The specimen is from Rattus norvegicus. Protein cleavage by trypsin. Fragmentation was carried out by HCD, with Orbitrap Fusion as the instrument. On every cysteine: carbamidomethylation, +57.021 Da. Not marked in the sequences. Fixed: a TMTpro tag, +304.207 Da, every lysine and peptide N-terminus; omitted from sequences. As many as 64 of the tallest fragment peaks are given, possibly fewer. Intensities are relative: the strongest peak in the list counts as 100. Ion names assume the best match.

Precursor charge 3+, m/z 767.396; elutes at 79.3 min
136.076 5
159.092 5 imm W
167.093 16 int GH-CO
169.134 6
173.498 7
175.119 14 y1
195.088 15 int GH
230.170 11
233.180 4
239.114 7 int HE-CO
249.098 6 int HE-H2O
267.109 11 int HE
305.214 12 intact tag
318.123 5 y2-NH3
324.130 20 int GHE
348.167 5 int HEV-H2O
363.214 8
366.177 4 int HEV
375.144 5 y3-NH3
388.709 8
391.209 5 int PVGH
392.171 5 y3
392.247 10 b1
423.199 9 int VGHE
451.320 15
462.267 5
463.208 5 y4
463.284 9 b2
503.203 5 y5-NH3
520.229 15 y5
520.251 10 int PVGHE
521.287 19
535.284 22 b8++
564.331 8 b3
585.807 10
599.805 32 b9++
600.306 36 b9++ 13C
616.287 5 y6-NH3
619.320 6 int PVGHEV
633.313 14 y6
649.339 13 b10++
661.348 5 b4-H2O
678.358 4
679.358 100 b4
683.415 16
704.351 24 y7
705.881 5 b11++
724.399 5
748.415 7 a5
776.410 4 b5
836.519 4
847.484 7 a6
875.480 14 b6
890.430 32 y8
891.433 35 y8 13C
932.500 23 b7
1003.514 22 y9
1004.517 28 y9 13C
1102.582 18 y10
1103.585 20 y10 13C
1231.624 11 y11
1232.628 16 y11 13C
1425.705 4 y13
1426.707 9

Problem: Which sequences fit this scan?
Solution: SATDPVGHEVIWALGAGCR 0.99

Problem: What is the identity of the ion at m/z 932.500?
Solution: The m/z 932.500 peak is b7, meaning the first 7 residues (SATDPVG), charge 1+.

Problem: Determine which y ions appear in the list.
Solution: y1, y3, y4, y5, y6, y7, y8, y9, y10, y11 and y13.

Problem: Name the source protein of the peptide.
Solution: F-box protein 41 (Fbxo41, A0A0G2K9A9), residues 691 to 709.

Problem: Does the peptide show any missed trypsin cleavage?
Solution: No, none.